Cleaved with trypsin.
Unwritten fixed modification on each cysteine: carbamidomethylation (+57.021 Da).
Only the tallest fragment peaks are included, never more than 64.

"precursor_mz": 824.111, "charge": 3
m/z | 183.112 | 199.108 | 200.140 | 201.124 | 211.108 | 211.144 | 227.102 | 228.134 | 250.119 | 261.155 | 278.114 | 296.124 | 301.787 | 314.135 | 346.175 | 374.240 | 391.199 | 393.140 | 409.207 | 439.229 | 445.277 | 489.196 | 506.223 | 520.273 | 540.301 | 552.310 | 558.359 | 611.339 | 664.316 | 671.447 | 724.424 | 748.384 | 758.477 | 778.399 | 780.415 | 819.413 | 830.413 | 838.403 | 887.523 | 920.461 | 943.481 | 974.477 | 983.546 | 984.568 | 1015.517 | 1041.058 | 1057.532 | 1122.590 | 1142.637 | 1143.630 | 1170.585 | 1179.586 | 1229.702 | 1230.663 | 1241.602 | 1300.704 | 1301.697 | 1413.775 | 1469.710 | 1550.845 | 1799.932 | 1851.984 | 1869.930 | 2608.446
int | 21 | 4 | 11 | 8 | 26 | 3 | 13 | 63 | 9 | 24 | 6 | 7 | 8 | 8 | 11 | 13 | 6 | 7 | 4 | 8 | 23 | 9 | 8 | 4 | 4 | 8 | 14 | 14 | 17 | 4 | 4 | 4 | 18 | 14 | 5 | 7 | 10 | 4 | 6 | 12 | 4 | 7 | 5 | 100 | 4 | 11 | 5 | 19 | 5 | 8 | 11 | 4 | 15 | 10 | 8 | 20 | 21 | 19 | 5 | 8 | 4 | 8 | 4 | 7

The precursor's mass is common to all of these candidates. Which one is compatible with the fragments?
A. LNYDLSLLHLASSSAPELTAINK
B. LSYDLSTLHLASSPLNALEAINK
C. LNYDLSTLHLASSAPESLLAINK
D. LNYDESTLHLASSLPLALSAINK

Result: C, LNYDLSTLHLASSAPESLLAINK. Counting the matched b and y ions gives 8 for A, 5 for B, 18 for C and 6 for D.

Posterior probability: 99%
Peak identities:
261.155 y2 +NK
374.240 y3 +I
445.277 y4 +A
558.359 y5 +L
671.447 y6 +L
758.477 y7 +S
887.523 y8 +E
984.568 y9 +P
1142.637 y11 +SA
1300.704 y13 +AS
1413.775 y14 +L
1550.845 y15 +H
1851.984 y18 +STL
228.134 b2 +LN
391.199 b3 +Y
506.223 b4 +D
920.461 b8
1057.532 b9 +H
1170.585 y22-NH3^2+
211.108 b2-NH3
489.196 b4-NH3
1469.710 b14-NH3
200.140 a2
183.112 int(LS-H2O)
199.108 int(PE-CO)
201.124 int(LS)
227.102 int(PE)
250.119 int(NY-CO)
278.114 int(NY)
296.124 int(PES-H2O)
314.135 int(PES)
393.140 int(NYD)
439.229 int(STLH)
540.301 int(PESLL)
611.339 int(PESLLA)
1301.697 y13 13C